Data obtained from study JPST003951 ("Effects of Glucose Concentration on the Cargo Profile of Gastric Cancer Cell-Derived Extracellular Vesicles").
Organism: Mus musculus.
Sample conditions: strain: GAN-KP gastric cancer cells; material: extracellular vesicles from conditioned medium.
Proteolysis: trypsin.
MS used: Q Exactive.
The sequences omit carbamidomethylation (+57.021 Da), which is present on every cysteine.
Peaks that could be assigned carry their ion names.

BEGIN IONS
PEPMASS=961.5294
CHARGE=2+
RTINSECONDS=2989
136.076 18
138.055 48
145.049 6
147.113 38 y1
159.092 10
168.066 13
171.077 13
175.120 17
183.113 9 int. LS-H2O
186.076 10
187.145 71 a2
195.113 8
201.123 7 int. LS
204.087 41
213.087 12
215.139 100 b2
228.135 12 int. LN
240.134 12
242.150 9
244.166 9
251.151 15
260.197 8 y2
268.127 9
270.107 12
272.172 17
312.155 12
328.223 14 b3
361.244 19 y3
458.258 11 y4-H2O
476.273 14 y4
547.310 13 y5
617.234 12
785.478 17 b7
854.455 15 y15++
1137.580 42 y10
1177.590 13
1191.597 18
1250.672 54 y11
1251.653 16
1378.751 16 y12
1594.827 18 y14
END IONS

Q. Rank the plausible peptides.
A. TLLSEKLNSIEFADTIK [0.99]

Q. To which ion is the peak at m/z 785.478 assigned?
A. m/z 785.478 is b7: the first 7 residues (TLLSEKL), charge 1+.